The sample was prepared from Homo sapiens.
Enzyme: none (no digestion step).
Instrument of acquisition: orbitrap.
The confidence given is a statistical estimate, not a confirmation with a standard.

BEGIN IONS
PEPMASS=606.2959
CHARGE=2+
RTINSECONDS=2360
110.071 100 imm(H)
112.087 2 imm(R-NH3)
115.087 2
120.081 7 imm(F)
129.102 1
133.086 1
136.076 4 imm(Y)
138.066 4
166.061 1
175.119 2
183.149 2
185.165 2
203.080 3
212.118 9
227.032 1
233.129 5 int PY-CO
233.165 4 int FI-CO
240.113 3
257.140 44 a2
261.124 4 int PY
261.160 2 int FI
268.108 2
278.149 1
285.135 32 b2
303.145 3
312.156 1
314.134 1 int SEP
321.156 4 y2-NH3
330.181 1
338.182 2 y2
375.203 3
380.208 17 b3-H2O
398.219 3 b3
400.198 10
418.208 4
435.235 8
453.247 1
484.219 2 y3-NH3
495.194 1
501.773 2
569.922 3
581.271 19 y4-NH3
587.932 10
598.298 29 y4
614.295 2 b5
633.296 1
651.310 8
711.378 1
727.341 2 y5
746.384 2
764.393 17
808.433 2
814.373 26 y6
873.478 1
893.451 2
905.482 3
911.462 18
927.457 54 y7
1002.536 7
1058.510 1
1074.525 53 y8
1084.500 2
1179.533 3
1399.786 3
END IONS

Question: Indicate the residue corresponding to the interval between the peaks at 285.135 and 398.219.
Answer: The observed gap, 113.084, agrees with the residue mass of leucine or isoleucine (L/I), 113.084.

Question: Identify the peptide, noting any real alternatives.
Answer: HFISEPYRY
Match probability: 0.99
Probable co-eluting peptide: LPPPPPPRGGDL/2 at m/z 606.84, with 711.378: y7 | 808.433: y8 | 905.482: y9 | 1002.536: y10